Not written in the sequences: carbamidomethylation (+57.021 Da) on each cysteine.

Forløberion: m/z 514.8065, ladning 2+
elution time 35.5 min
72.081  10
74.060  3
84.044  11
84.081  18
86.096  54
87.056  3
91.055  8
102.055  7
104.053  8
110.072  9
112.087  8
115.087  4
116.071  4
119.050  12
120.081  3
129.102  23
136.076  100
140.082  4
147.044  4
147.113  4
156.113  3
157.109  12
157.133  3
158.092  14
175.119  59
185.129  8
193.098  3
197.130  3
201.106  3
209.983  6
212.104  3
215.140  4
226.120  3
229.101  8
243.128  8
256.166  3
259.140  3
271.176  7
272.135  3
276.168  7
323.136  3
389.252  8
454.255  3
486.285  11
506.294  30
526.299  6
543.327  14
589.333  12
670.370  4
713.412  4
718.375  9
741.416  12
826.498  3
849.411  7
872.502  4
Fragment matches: y1 175.119 | y5 543.327 | y8 872.502 | b4 486.285 | b6 670.370 | b7 741.416 | y1-H2O 157.109 | y1-NH3 158.092 | y2-NH3 271.176 | y5-NH3 526.299 | a7 713.412 | precursor-NH3^2+ 506.294 | imm(V) 72.081 | imm(L/I) 86.096 | imm(M) 104.053 | imm(R-NH3) 112.087
Candidate peptides:
1) RMVVPSALR | 99%
PTMs: none | Molecular formula: C44H81N15O11S | Monoisotopic mass: 1027.5961 Da | Matched intensity: 43% | Observed mass: 1027.598 Da | Order taken from the database: M2-V4, P5-S6
Likely co-fragmented peptide: YGDNNKMEAELTR/3 at m/z 514.24, with y2 276.168 | y3 389.252 | y5 589.333 | y6 718.375 | y7 849.411

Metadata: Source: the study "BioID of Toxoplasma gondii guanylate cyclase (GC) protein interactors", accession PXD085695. Species of origin: Toxoplasma gondii RH. Experimental condition: strain: RH; material: tachyzoites (purified from human foreskin fibroblasts); treatment: biotin 160 µM; time: 18 h; medium: D10 medium on human foreskin fibroblasts; extract: streptavidin pull-down of biotinylated proteins, on-bead trypsin digest. Digestion of the proteins employed trypsin. The experiment used Q Exactive as its mass spectrometer.